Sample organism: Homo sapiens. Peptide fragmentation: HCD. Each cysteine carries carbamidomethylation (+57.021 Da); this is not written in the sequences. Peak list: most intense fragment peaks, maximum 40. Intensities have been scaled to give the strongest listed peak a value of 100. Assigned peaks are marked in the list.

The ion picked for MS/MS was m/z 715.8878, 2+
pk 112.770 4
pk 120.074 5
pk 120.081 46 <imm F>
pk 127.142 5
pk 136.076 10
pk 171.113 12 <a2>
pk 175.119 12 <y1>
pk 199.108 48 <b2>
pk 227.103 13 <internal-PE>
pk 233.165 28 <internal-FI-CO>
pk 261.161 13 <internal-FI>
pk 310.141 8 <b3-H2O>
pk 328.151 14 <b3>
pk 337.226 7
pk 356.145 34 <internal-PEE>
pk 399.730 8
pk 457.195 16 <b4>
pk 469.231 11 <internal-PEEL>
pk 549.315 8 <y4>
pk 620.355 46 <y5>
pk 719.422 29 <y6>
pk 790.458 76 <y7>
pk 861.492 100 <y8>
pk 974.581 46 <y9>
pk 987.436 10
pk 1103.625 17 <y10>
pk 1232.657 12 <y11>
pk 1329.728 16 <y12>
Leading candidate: TPEELAAVANFIR (99%)
Formula: C64H103N17O20; Theoretical neutral mass: 1429.7565 Da; Error: +3.2 ppm; Explained intensity: 93%; Bonds covered: 10 of 12; Source protein: DDRGK domain-containing protein 1 (DDRGK1, Q96HY6); Protein positions: 272-284; Taxon: Homo sapiens; Observed mass: 1429.761 Da; Residues the ladder does not order: N10-I12